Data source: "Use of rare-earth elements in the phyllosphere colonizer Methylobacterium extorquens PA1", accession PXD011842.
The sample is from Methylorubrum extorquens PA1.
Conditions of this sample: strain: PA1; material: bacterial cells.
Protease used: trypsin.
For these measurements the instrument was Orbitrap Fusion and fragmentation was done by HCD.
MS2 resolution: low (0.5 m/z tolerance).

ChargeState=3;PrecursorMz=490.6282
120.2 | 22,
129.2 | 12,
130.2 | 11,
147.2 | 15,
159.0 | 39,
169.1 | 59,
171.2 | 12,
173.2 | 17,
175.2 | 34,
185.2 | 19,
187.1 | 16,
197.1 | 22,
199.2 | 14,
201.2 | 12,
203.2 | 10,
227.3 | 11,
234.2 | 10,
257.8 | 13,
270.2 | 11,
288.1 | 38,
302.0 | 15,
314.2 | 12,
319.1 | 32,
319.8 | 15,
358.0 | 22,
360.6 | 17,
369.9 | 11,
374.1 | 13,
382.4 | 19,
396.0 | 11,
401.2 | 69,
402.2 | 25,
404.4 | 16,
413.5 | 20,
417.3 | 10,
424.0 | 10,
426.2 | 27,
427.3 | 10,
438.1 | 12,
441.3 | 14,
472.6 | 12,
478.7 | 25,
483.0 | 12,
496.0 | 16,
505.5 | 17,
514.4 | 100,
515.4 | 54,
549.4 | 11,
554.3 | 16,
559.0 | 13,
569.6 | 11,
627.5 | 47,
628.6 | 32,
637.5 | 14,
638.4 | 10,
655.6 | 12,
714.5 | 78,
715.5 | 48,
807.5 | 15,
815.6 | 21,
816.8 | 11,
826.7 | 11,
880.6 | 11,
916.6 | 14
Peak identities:
mz,ion
175.2,y1+
288.1,y2+
401.2,y3+
514.4,y4+
627.5,y5+
714.5,y6+
815.6,y7+
916.6,y8+
637.5,y12++
197.1,b2+
426.2,b5+
554.3,b6+
478.7,b10++
319.1,b7-H2O++
169.1,a2+
270.2,a3+ or y2-H2O+
402.2,y3+ isotope
427.3,b5+ isotope
816.8,y7+ isotope
First choice: PVTGAQTTSILLLR
How sure: 0.99
Formula: C65H116N18O20; Monoisotopic mass: 1468.8613 Da; Explained intensity: 47%; Bonds covered: 10 of 13; Precursor neutral mass: 1468.863 Da; Residues the ladder does not order: P1-V2, T3-A5